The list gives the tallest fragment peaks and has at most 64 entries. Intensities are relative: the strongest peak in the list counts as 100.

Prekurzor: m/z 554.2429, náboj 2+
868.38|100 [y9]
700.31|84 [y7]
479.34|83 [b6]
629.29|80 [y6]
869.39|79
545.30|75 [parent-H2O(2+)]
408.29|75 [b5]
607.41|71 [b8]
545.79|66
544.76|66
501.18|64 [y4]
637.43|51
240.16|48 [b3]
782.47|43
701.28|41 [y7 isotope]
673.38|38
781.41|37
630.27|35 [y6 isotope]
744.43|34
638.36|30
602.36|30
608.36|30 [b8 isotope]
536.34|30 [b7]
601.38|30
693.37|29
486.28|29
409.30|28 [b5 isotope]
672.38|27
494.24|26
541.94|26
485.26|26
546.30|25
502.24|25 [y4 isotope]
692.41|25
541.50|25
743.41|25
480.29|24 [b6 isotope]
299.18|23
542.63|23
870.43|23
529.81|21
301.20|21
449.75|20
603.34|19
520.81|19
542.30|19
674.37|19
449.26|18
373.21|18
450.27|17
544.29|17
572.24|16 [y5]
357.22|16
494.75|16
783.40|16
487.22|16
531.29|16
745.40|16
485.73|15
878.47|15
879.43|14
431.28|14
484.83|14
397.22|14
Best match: PAAPAAGADM(+15.99)GY
Probability correct: 99%
Other contenders: none
Modifications: oxidation on M10 | Monoisotopic mass: 1106.4703 Da | Mass error: +0.9 ppm | Matched intensity: 43% | Protein match: Chaperonin GroEL (groEL, B7GPR8) | Protein's organism: Bifidobacterium longum | Order taken from the database: P1-A3, P4-A5, D9-Y12

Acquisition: Organisms in this study: Bifidobacterium longum subsp. infantis and Bifidobacterium longum subsp. infantis ATCC 15697 = JCM 1222 = DSM 20088. Mid-exponential cell pellets, PBS-washed, lysed in SDS and sonicated; S-Trap reduction, alkylation and trypsin digestion; ZipTip C18 cleanup; Easy-nLC 1000 nanoLC on Orbitrap Fusion, label-free, PEAKS search with 15N as a variable modification. Sample details: strain: ATCC 15697 (UMA 272); material: cells; medium: modified MRS with L-cysteine 0.03% and N-acetylglucosamine 2%; treatment: 15N-labeled N-acetylglucosamine; time: mid-exponential phase. Digestion enzyme: trypsin. Source instrument: Orbitrap Fusion. MS2 resolution: low (0.5 m/z tolerance).